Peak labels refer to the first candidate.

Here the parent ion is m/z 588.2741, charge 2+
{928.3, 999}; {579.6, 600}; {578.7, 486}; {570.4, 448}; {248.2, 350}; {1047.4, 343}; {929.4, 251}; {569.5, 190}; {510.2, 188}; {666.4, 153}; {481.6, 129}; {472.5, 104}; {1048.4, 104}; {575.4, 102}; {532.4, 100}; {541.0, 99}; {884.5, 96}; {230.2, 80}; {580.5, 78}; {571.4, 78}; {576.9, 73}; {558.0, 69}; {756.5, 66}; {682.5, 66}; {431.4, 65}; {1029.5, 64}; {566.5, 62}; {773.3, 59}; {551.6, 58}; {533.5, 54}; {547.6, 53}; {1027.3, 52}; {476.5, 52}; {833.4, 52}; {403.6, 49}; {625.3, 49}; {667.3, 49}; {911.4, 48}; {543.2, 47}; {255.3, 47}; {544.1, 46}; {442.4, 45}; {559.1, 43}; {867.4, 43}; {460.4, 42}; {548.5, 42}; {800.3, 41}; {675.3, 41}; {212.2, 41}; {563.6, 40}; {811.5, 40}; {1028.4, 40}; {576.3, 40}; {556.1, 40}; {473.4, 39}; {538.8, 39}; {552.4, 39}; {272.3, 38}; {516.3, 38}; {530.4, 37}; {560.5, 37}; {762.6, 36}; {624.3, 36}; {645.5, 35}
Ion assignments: y2 +TK (248.2), y4 +FD (510.2), y5 +D (625.3), y7 +QM (884.5), y8 +Y (1047.4), b5 (666.4), b7 +FD (928.3), y2-H2O (230.2), y7-NH3 (867.4), b7-NH3 (911.4), precursor-H2O²⁺ (579.6), b5+i (667.3), b7+i (929.4), y8+i (1048.4)
Call: KYQMDFDTK
Est. probability: 99%
Modified residues: none; Molecular formula: C52H78N12O17S; Calculated monoisotopic mass: 1174.5329 Da; Matched intensity: 47%; Cleavages seen: 5 of 8; Neutral mass: 1174.534 Da; Order not fixed by the main ion series: Q3-M4, F6-D7, T8-K9

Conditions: The study covers Bathymodiolus thermophilus and Bathymodiolus azoricus. The sample: material: gill tissue. Proteins were proteolysed with trypsin. MS2 resolution: low (0.5 m/z tolerance).